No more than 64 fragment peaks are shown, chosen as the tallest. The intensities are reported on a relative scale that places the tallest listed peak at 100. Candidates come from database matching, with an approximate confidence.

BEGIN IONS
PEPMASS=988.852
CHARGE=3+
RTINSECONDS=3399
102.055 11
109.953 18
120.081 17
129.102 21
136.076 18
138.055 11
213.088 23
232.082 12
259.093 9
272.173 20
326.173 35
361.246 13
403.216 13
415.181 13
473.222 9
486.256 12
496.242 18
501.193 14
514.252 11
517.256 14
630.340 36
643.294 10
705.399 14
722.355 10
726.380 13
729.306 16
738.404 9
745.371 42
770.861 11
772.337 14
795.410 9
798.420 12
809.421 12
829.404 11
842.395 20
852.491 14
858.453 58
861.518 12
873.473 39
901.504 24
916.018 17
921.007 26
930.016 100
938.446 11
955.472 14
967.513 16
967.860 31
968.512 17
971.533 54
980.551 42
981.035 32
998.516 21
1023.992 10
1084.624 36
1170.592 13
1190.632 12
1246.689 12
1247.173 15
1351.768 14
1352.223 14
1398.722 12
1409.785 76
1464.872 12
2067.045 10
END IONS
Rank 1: NGEEALDILQSGNTLPDIILLDLNMPR, 99%
Modified residues: none
Calculated monoisotopic mass: 2963.5274 Da
Share of listed intensity explained: 37%
Backbone bonds with an ion: 13 of 26
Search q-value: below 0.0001
Protein: Response regulator receiver protein (Celly_1241, F0RGP0)
Organism: Cellulophaga lytica
Neutral mass: 2963.534 Da
Fragment matches: Imm-E 102.055, y2 272.173, internal LPD 326.173, y3 403.216, b5 501.193, y4 517.256, y5 630.340, y12²⁺ 705.399, b7 729.306, y6 745.371, b8 842.395, y7 858.453, b9-NH3 938.446, b9 955.472, y8 971.533, y9 1084.624, y12 1409.785

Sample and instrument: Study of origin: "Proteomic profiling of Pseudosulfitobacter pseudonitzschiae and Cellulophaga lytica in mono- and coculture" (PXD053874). The study covers Cellulophaga lytica and Pseudosulfitobacter pseudonitzschiae. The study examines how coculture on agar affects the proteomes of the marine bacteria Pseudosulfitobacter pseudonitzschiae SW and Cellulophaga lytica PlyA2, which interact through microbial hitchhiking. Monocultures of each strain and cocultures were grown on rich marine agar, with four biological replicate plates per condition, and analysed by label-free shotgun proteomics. Sample details: material: cells from agar colonies; medium: RMAR agar (1.2% agar). Digestion protease: trypsin. Instrument = Orbitrap Exploris 480; fragmentation = HCD.